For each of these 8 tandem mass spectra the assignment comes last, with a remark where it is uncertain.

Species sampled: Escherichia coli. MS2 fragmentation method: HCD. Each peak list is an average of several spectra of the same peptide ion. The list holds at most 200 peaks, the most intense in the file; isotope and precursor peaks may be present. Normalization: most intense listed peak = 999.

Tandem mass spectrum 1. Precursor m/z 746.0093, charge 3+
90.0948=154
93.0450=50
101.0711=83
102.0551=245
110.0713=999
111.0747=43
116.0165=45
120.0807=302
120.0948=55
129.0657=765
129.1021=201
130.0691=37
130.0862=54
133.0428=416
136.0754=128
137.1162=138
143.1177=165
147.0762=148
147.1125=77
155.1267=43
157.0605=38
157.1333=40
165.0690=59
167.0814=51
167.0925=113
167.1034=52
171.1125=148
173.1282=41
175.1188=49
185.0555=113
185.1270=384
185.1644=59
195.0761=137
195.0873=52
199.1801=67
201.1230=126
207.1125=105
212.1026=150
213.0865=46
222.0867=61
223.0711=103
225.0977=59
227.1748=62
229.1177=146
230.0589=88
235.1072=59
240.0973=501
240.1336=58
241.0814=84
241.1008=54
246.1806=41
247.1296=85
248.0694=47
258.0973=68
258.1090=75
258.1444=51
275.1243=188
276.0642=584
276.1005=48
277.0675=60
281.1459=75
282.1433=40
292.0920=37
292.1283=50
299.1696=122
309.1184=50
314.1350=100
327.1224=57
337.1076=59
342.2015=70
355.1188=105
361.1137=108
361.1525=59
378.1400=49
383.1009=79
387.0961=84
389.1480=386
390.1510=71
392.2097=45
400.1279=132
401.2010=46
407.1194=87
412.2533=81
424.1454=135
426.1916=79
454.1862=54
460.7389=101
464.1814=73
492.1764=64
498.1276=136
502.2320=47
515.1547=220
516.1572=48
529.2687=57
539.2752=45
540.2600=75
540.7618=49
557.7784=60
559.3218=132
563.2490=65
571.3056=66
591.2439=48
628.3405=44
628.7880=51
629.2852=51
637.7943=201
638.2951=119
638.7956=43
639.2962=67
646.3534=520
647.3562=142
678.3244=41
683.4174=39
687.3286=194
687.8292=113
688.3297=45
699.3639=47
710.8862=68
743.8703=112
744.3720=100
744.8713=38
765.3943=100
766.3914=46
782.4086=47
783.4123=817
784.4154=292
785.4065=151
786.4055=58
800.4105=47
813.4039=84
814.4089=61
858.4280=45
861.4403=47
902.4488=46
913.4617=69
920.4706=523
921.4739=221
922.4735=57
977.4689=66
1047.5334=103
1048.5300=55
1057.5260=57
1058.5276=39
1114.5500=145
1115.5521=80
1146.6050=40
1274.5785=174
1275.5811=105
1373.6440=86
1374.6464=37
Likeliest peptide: EQC(+57.02)DLLVC(+57.02)GH(+57.02)HHSFINR(+57.02) 0.25; or EQC(+57.02)DLLVC(+57.02)GHH(+57.02)HSFINR(+57.02) 0.25; or EQC(+57.02)DLLVC(+57.02)GHHH(+57.02)SFINR(+57.02) 0.10; or other 0.40
The fragments leave the site open.
Ions assigned (best match):
  101.0711 immonium Q
  102.0551 a1
  110.0713 immonium H
  111.0747 immonium H 13C
  120.0807 immonium F
  133.0428 immonium C(cam)
  240.0973 b2-18
  241.0814 b2-17
  241.1008 b2-18 13C
  258.1090 b2
  400.1279 b3-18
  515.1547 b4-18
  516.1572 b4-18 13C
  813.4039 y6-17
  814.4089 y6-17 13C
  858.4280 b7

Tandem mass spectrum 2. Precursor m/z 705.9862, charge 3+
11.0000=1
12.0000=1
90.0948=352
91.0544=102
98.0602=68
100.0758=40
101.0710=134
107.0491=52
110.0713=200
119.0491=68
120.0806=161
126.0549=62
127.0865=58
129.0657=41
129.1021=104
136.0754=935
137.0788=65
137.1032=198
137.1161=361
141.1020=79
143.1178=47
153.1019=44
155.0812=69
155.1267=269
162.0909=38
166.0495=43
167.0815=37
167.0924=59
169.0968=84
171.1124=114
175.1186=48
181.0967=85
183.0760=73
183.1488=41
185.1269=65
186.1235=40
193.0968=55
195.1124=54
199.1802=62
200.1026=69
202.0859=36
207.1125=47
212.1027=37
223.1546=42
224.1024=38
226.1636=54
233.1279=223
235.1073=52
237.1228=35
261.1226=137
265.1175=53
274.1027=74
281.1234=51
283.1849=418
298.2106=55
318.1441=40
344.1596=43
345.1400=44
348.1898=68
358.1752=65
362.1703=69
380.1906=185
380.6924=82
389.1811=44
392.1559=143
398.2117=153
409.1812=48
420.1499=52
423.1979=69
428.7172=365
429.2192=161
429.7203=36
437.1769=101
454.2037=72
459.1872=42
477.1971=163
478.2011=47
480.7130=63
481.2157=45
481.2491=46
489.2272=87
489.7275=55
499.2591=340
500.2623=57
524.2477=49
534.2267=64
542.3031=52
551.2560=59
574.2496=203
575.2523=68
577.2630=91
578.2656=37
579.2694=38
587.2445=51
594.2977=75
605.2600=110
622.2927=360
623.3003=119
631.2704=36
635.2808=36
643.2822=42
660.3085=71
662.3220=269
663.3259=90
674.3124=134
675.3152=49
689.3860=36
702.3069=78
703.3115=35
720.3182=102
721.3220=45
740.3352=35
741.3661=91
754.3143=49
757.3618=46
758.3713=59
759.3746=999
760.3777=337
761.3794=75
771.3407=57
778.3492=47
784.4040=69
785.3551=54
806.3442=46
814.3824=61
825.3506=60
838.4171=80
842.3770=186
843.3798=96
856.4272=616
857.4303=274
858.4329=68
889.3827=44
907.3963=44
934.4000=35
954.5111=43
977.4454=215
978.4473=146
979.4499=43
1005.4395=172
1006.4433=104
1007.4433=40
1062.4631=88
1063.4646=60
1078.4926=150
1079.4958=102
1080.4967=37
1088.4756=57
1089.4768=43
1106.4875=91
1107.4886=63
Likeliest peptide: AQGNM(+57.02)PAYGY(+57.02)TPPYTDGAK 0.50; or AQGNMPAYGY(+57.02)TPPYTD(+57.02)GAK 0.05; or other 0.45
The fragments leave the site open.
Ions assigned (best match):
  101.0710 immonium Q
  129.1021 y1-18
  136.0754 immonium Y
  137.0788 immonium Y 13C
  183.0760 b2-17
  200.1026 b2
  237.1228 y5-18^2
  605.2600 y11-17^2

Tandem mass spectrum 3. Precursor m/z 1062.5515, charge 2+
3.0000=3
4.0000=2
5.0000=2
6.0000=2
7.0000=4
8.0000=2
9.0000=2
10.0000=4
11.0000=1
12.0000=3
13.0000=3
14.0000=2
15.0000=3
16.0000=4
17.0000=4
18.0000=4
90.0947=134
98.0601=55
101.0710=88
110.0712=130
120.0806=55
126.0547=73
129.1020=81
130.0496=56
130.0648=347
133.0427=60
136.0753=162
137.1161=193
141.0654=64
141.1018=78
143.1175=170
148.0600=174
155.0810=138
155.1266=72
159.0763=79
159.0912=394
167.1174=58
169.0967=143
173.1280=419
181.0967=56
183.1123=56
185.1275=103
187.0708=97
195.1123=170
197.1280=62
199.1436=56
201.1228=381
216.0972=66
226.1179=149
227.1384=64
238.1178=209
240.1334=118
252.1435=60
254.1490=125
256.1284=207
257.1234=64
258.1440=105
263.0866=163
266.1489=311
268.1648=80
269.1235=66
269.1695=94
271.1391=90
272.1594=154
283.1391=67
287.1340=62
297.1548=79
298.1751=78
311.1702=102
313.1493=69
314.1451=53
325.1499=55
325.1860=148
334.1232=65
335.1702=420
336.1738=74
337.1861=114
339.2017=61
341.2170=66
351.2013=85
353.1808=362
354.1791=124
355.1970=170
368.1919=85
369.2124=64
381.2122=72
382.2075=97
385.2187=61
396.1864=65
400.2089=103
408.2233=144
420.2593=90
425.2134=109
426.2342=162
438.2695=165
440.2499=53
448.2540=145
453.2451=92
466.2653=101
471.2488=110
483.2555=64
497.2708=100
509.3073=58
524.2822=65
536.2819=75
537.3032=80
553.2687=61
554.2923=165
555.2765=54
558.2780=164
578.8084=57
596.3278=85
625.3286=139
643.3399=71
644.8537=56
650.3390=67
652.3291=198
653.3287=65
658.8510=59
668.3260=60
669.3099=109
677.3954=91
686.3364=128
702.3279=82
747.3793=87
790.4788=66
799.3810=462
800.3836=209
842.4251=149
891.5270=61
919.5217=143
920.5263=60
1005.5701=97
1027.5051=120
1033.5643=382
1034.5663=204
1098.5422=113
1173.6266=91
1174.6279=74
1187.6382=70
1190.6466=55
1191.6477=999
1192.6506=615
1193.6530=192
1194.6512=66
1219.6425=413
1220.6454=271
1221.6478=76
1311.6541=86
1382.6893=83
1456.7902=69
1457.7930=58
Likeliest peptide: SLATAAGAVAGGVAGQGVQSAMNK(+8.01) 0.99
Calculated mass: 2123.0885 Da
Ions assigned:
  101.0710 immonium Q
  137.1161 y1-18
  155.1266 y1
  173.1280 a2
  183.1123 b2-18
  201.1228 b2
  252.1435 y2-17
  254.1490 b3-18
  257.1234 int AGQ
  269.1235 int QSA-18
  269.1695 y2
  271.1391 int AAGA
  272.1594 b3
  287.1340 int QSA
  314.1451 int AGQG
  355.1970 b4-18
  400.2089 y3
  426.2342 b5-18
  471.2488 y4
  497.2708 b6-18
  554.2923 b7-18
  558.2780 y5
  625.3286 b8-18
  643.3399 b8
  668.3260 y6-18
  669.3099 y6-17
  686.3364 y6
  842.4251 y8
  1027.5051 y10
  1098.5422 y11
  1311.6541 y14
  1382.6893 y15

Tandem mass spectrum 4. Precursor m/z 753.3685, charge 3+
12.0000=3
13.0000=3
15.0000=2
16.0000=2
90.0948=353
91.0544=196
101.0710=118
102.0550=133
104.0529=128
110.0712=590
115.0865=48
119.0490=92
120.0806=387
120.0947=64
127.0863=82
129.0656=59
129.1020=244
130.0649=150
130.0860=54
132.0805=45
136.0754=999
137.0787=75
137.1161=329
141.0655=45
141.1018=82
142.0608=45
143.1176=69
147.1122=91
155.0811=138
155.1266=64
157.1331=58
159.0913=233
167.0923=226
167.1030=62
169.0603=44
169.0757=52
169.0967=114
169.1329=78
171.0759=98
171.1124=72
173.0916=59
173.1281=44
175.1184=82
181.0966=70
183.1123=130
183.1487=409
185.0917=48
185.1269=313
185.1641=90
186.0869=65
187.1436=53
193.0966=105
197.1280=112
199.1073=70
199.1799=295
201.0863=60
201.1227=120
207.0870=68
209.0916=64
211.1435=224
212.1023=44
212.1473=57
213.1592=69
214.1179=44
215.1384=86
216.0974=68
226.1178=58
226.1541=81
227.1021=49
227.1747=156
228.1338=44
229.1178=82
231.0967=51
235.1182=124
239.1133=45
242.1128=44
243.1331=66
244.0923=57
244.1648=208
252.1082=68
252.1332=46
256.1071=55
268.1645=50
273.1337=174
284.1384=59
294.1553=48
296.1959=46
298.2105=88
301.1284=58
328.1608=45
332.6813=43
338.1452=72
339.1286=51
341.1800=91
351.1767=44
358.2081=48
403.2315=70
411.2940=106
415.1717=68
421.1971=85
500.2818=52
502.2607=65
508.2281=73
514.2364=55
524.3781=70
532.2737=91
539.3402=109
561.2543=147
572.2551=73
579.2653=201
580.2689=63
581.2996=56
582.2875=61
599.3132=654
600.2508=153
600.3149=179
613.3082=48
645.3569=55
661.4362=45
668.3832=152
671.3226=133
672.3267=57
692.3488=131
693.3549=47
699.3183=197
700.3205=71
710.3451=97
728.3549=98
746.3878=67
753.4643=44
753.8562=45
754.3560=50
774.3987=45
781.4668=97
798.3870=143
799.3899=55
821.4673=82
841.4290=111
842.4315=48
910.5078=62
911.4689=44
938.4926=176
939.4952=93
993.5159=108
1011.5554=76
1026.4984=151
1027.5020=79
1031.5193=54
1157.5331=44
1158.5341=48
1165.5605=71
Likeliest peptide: GQYGH(+57.02)VVIDMYPLEPGSNPK 0.95; or (+57.02)-GQYGHVVIDMYPLEPGSNPK 0.05
The fragments leave the site open.
Calculated mass: 2257.0838 Da
Ions assigned (best match):
  101.0710 immonium Q
  102.0550 immonium E
  104.0529 immonium M
  110.0712 immonium H
  129.1020 y1-18
  130.0860 y1-17
  136.0754 immonium Y
  137.0787 immonium Y 13C
  147.1122 y1
  169.0603 b2-17
  186.0869 b2
  214.1179 y4-18^2
  226.1541 y2-18
  242.1128 int PGS
  244.1648 y2
  341.1800 y3-17
  351.1767 int GH(+57.02)V
  358.2081 y3
  415.1717 int YGH(+57.02)
  502.2607 y5
  514.2364 int YGH(+57.02)V
  572.2551 a5
  581.2996 y6-18
  582.2875 y6-17
  599.3132 y6
  600.2508 b5
  600.3149 y6 13C
  671.3226 a6
  672.3267 a6 13C
  699.3183 b6
  700.3205 b6 13C
  710.3451 y7-18
  728.3549 y7
  798.3870 b7
  799.3899 b7 13C
  911.4689 b8
  938.4926 y9
  939.4952 y9 13C
  1026.4984 b9
  1027.5020 b9 13C
  1157.5331 b10
  1158.5341 b10 13C

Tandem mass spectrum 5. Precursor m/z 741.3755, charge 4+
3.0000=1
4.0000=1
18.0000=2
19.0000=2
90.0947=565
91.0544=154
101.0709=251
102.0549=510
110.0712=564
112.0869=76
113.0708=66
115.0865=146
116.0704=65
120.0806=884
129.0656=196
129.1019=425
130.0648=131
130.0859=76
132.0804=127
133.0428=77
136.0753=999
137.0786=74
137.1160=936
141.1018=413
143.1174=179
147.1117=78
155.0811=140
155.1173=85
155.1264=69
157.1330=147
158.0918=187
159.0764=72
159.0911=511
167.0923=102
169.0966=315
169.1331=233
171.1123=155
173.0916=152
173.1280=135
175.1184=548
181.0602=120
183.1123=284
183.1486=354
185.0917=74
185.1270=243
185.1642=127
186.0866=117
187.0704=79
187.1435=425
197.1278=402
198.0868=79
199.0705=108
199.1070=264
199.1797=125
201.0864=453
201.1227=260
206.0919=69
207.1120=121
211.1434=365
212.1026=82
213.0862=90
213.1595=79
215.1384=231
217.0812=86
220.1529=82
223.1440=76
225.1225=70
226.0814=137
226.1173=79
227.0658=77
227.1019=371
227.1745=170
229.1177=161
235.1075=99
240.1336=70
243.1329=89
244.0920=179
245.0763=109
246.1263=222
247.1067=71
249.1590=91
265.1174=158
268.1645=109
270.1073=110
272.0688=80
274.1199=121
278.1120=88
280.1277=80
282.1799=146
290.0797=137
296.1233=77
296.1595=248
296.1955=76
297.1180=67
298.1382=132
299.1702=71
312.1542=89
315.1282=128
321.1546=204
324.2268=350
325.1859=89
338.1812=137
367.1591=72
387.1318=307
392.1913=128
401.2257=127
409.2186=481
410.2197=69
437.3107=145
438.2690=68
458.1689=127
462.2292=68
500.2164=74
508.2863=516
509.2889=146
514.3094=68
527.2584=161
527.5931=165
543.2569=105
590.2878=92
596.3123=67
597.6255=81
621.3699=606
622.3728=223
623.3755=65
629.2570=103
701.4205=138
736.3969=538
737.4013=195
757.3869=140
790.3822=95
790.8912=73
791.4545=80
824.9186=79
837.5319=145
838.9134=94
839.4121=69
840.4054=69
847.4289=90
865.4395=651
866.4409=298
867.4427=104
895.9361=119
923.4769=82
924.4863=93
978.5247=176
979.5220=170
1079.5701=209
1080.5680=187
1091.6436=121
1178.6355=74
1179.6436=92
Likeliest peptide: A(+42.05)PEC(+57.02)IEFANKHNM(+15.99)ALVTIEDLVAYR 0.85; or other 0.15
Calculated mass: 2961.4729 Da
Ions assigned:
  102.0549 immonium E
  110.0712 immonium H
  112.0869 immonium R-17
  120.0806 immonium F
  133.0428 immonium C(cam)
  136.0753 immonium Y
  137.0786 immonium Y 13C
  158.0918 y1-17
  175.1184 y1
  183.1486 a2
  211.1434 b2
  321.1546 y2-17
  338.1812 y2
  387.1318 int PEC(+57.02)
  392.1913 y3-17
  409.2186 y3
  410.2197 y3 13C
  500.2164 b4
  508.2863 y4
  509.2889 y4 13C
  621.3699 y5
  622.3728 y5 13C
  623.3755 y5 13C2
  629.2570 int PEC(+57.02)IE
  736.3969 y6
  737.4013 y6 13C
  847.4289 y7-18
  865.4395 y7
  866.4409 y7 13C
  867.4427 y7 13C2
  978.5247 y8
  979.5220 y8 13C
  1079.5701 y9
  1080.5680 y9 13C
  1178.6355 y10
  1179.6436 y10 13C

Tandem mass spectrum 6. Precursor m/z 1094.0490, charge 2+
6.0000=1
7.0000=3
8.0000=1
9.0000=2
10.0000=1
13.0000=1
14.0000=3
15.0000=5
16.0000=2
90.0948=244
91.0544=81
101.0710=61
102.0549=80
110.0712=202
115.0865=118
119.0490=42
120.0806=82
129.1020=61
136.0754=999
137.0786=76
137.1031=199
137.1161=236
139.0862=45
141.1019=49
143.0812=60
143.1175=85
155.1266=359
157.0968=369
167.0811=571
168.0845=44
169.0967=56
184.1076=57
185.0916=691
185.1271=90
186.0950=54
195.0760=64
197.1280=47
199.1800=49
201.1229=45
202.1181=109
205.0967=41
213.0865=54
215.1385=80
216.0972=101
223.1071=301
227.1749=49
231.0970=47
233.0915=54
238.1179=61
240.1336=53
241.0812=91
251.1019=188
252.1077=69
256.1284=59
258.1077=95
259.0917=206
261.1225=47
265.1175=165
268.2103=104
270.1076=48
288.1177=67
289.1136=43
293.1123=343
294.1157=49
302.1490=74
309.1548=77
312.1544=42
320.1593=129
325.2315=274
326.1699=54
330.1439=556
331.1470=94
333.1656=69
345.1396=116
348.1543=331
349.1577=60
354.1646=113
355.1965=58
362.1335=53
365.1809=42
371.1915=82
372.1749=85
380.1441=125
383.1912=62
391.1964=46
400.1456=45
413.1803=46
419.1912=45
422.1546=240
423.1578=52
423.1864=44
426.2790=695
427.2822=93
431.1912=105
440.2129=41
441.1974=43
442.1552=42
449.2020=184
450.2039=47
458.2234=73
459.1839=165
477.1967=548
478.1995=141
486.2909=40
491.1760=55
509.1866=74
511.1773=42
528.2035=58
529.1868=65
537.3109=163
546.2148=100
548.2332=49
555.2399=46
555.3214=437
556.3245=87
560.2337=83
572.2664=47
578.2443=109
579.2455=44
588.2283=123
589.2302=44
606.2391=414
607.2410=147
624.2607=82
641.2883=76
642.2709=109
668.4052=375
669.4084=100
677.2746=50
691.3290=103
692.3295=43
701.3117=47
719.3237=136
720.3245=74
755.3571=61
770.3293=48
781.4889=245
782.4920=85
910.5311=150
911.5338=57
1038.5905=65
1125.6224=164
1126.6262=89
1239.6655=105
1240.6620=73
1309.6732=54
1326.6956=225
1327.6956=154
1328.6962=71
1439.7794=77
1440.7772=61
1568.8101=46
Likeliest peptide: AAPSYEELSNSQELLETGIK(+8.01) 0.99
Calculated mass: 2186.0834 Da
Ions assigned:
  101.0710 immonium Q
  102.0549 immonium E
  115.0865 a2
  136.0754 immonium Y
  137.0786 immonium Y 13C
  137.1161 y1-18
  143.0812 b2
  155.1266 y1
  238.1179 int APS-18
  240.1336 b3
  256.1284 int APS
  268.2103 y2
  270.1076 int ETG-18
  288.1177 int ETG
  289.1136 int SNS
  309.1548 b4-18
  325.2315 y3
  330.1439 int NSQ
  331.1470 int NSQ 13C
  345.1396 int SQE
  348.1543 int PSY
  349.1577 int PSY 13C
  354.1646 int EEL-18
  362.1335 int SYE-18
  371.1915 int QEL
  372.1749 int EEL
  380.1441 int SYE
  419.1912 int APSY
  422.1546 int YEE
  423.1578 int YEE 13C
  426.2790 y4
  427.2822 y4 13C
  458.2234 int SQEL
  459.1839 int NSQE
  477.1967 int PSYE
  478.1995 int PSYE 13C
  509.1866 int SYEE
  537.3109 y5-18
  555.3214 y5
  556.3245 y5 13C
  606.2391 int PSYEE
  607.2410 int PSYEE 13C
  668.4052 y6
  669.4084 y6 13C
  719.3237 int PSYEEL
  720.3245 int PSYEEL 13C
  781.4889 y7
  782.4920 y7 13C
  910.5311 y8
  911.5338 y8 13C
  1038.5905 y9
  1125.6224 y10
  1126.6262 y10 13C
  1239.6655 y11
  1240.6620 y11 13C
  1309.6732 y12-17
  1326.6956 y12
  1327.6956 y12 13C
  1328.6962 y12 13C2
  1439.7794 y13
  1440.7772 y13 13C
  1568.8101 y14

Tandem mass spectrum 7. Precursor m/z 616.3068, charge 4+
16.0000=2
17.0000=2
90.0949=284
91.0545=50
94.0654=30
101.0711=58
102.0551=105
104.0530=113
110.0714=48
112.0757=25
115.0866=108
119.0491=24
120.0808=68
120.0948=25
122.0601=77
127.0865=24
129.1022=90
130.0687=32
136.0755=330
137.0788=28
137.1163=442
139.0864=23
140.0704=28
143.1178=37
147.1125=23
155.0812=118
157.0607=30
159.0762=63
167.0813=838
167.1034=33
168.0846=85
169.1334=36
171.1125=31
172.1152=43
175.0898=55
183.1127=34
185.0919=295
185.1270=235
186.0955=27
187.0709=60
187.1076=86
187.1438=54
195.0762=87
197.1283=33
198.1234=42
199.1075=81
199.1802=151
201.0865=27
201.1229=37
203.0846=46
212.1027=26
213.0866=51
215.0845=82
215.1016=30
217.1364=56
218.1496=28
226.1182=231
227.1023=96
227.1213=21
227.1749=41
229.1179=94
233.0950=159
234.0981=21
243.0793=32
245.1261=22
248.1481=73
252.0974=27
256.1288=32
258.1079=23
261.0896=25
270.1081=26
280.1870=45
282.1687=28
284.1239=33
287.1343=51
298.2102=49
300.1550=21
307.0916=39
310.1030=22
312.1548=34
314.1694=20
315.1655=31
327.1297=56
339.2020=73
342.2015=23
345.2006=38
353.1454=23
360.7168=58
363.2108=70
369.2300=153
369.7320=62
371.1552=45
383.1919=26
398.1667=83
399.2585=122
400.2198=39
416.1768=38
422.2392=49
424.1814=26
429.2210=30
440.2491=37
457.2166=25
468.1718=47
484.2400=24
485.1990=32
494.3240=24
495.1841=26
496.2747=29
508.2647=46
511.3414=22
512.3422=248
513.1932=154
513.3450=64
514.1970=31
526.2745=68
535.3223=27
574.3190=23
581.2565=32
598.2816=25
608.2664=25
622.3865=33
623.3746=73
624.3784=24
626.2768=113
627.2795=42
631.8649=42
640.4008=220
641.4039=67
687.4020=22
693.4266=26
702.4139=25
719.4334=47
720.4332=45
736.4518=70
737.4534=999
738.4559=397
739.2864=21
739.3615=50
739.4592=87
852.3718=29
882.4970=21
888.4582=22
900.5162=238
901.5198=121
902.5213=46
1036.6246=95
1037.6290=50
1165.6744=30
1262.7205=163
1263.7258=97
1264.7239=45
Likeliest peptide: (+57.02)-EMLLDAM(+57.02)ENPEKYPQLTIR(+57.02) 0.10; or EM(+57.02)LLDAM(+57.02)ENPEKYPQLTIR(+57.02) 0.10; or EMLLDAM(+57.02)ENPEK(+57.02)YPQLTIR(+57.02) 0.10; or other 0.70
The fragments leave the site open.
Ions assigned (best match):
  101.0711 immonium Q
  102.0551 immonium E
  104.0530 immonium M
  136.0755 immonium Y
  137.0788 immonium Y 13C
  159.0762 a1
  187.0709 b1
  280.1870 y4^2
  526.2745 b4-18
  687.4020 y5

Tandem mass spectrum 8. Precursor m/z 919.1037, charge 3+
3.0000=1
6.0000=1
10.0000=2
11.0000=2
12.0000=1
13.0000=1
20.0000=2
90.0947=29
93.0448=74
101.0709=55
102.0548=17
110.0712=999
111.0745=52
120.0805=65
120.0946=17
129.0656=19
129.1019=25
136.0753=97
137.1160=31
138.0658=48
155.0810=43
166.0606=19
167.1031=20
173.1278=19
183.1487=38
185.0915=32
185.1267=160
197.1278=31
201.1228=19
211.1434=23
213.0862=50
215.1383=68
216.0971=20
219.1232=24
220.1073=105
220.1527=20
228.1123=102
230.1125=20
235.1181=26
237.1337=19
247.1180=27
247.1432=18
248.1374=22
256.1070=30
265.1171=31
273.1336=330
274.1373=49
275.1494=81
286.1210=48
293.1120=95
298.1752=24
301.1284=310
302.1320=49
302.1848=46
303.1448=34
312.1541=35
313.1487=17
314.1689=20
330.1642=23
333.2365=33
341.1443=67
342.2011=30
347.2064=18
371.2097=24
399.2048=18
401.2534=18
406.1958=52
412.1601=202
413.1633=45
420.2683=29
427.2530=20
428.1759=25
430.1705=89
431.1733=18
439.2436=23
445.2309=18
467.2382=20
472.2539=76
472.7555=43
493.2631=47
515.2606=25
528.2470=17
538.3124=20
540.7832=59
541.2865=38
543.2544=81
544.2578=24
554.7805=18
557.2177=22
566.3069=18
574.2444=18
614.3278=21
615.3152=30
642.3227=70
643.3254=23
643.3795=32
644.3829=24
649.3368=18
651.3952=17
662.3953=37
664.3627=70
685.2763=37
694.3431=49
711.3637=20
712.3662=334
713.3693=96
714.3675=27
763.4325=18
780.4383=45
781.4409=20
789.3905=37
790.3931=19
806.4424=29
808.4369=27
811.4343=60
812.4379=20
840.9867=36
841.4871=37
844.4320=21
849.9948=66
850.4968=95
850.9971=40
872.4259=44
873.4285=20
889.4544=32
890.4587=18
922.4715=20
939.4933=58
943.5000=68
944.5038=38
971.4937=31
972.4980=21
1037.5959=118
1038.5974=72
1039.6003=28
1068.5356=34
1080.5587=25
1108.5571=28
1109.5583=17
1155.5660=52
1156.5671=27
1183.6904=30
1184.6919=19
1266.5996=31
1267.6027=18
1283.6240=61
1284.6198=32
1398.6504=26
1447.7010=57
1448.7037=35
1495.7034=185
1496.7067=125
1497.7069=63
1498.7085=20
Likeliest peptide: HYEIVFMVHPDQSEQVPGM(+57.02)IER(+57.02) 0.35; or HYEIVFM(+57.02)VHPDQSEQVPGMIER(+57.02) 0.30; or HYEIVFMVH(+57.02)PDQSEQVPGMIER(+57.02) 0.10; or other 0.25
The fragments leave the site open.
Ions assigned (best match):
  101.0709 immonium Q
  102.0548 immonium E
  110.0712 immonium H
  111.0745 immonium H 13C
  120.0805 immonium F
  136.0753 immonium Y
  273.1336 a2
  274.1373 a2 13C
  301.1284 b2
  302.1320 b2 13C
  341.1443 int PDQ
  342.2011 int EIV
  406.1958 int YEI
  412.1601 b3-18
  413.1633 b3-18 13C
  428.1759 int PDQS
  430.1705 b3
  431.1733 b3 13C
  515.2606 a4
  543.2544 b4
  544.2578 b4 13C
  557.2177 int PDQSE
  614.3278 a5
  642.3227 b5
  643.3254 b5 13C
  685.2763 int PDQSEQ
  789.3905 b6
  790.3931 b6 13C